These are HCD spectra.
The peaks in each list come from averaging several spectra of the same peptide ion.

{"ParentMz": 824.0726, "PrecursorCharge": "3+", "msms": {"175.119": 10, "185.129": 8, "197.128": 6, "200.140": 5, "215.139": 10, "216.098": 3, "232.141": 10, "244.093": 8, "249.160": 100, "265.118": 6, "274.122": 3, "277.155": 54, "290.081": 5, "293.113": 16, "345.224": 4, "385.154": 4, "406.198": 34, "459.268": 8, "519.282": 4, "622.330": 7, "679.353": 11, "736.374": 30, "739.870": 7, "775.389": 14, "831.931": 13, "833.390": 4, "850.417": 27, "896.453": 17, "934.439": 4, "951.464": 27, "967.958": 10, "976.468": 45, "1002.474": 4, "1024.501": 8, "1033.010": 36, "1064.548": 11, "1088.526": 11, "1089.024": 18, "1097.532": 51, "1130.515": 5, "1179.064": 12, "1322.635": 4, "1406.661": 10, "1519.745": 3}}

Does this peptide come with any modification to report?
Yes. Modification list: carbamidomethylation on C5.

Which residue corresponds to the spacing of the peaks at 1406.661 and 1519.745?
Observed difference: 113.084. Matching residue: leucine or isoleucine (L/I). Residue mass: 113.084.

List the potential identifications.
LYELC(+57.02)EIAREELTNGGYNIGR
Est. probability: 0.99

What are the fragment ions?
175.119 = y1 | 185.129 = internal IA | 197.128 = internal LT-H2O | 215.139 = internal LT | 216.098 = internal TN | 232.141 = y2 | 249.160 = a2 | 265.118 = internal YE-CO | 274.122 = internal LC(+57.02) | 277.155 = b2 | 290.081 = internal C(+57.02)E | 293.113 = internal YE | 345.224 = y3 | 406.198 = b3 | 459.268 = y4 | 519.282 = b4 | 622.330 = y5 | 679.353 = y6 | 736.374 = y7 | 739.870 = y13^2 | 775.389 = y14^2 | 831.931 = y15^2 | 833.390 = y8-NH3 | 850.417 = y8 | 934.439 = y9-NH3 | 951.464 = y9 | 967.958 = y17-NH3^2 | 976.468 = y17^2 | 1024.501 = y18-NH3^2 | 1033.010 = y18^2 | 1064.548 = y10 | 1088.526 = y19-H2O^2 | 1089.024 = y19-NH3^2 | 1097.532 = y19^2 | 1179.064 = y20^2 | 1322.635 = y12 | 1406.661 = b11 | 1519.745 = b12

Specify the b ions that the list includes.
b2, b3, b4, b11 and b12.

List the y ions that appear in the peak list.
y1, y2, y3, y4, y5, y6, y7, y8, y9, y10, y12, y13, y14, y15, y17, y18, y19 and y20.

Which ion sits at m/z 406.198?
m/z 406.198 is labelled b3, which refers to the first 3 residues (LYE), charge 1+.